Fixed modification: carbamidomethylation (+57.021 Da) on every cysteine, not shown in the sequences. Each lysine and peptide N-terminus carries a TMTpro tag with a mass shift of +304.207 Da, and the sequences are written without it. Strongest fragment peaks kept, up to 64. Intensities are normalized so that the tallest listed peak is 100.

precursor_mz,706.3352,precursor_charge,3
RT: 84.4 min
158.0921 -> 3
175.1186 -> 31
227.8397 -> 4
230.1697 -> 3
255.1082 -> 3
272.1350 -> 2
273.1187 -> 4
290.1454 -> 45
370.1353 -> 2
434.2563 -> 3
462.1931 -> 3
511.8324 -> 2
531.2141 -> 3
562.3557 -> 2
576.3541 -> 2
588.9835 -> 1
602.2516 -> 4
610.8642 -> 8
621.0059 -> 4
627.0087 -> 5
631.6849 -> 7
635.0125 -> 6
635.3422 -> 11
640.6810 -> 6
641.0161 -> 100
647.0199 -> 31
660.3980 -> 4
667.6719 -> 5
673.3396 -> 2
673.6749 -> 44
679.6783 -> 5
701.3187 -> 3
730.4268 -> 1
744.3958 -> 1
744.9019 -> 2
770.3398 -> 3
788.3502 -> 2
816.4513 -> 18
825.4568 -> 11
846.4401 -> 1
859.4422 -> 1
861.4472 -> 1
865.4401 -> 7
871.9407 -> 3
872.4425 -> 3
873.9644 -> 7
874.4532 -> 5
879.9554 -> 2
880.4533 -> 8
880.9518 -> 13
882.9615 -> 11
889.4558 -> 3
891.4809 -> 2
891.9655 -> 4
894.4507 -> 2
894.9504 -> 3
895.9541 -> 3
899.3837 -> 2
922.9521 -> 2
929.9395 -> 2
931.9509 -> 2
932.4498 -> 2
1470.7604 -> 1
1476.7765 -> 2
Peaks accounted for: 175.1186 -> y1 +R, 290.1454 -> y2 +D, 462.1931 -> y4 +GD, 434.2563 -> b1 +E, 511.8324 -> b3^2 +KR, 576.3541 -> b4^2 +E, 744.9019 -> b7^2 +S[Phospho]VA, 158.0921 -> y1-NH3, 272.1350 -> y2-H2O, 273.1187 -> y2-NH3, 531.2141 -> y5-H3PO4, 602.2516 -> y6-H3PO4, 701.3187 -> y7-H3PO4, 610.8642 -> b5-H3PO4^2, 660.3980 -> b6-H3PO4^2, 865.4401 -> b10-H3PO4^2, 922.9521 -> b11-H3PO4^2, 673.6749 -> precursor-H3PO4^3
Interpretation: EKRES[Phospho]VAS[Phospho]GDDR (very strong, 99%)
Theoretical neutral mass: 2115.9848 Da
Precursor mass error: -0.5 ppm
Bonds covered: 7 of 11
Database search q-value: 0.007
Protein: Microtubule-associated protein 1B (MAP1B, P46821)
Species: Homo sapiens

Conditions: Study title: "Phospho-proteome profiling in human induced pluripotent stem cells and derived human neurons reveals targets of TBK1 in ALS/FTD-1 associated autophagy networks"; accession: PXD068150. Sample species: Homo sapiens. Experimental condition: method: TMTpro 18-plex, Orbitrap HCD MS2. The protein sample was treated with trypsin for digestion. Peptide fragmentation: HCD.